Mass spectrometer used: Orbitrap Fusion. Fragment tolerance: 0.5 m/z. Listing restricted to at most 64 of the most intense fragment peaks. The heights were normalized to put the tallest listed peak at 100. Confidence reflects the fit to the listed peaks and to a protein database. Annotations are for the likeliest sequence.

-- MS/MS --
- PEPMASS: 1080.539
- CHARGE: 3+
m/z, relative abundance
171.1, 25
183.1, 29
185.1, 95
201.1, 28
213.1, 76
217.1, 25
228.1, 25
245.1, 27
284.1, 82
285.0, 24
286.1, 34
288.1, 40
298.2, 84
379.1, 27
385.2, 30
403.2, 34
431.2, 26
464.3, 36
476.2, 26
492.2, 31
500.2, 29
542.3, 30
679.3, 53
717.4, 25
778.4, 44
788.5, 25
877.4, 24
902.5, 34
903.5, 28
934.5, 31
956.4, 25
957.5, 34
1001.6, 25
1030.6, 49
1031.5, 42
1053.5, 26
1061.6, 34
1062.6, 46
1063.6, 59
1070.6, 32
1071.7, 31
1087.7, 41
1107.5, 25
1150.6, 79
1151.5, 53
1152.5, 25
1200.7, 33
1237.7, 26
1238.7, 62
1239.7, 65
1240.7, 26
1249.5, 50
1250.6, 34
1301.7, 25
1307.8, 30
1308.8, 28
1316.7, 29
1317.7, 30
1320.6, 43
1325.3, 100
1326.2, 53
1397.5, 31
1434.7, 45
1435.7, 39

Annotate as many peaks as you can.
- 185.1: y1
- 298.2: y2
- 542.3: y4
- 679.3: y5
- 778.4: y6
- 877.4: y7
- 934.5: y8
- 1063.6: y9
- 1150.6: y10
- 1249.5: y11
- 1320.6: y12
- 1434.7: y13
- 1325.3: y25 2+
- 213.1: b2
- 284.1: b3
- 431.2: b4
- 1307.8: b12
- 1151.5: y10 isotope
- 1250.6: y11 isotope
- 1308.8: b12 isotope
- 1435.7: y13 isotope

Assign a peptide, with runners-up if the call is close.
LVAFC[Carbamidomethyl]PFASSQVALENANAVSEGVVHEDLR[Label:13C(6)15N(4)]
P(correct): 0.99
Runners-up: none

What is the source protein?
Nucleolar protein 56 (NOP56, O00567), residues 48 to 77.

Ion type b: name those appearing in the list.
b2, b3, b4 and b12.

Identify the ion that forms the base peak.
Peak m/z 1325.3 -> y25 2+: the last 25 residues (PFASSQVALENANAVSEGVVHEDLR), charge 2+.

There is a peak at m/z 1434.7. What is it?
Ion: y13. m/z: 1434.7. Corresponds to the last 13 residues (NAVSEGVVHEDLR), charge 1+.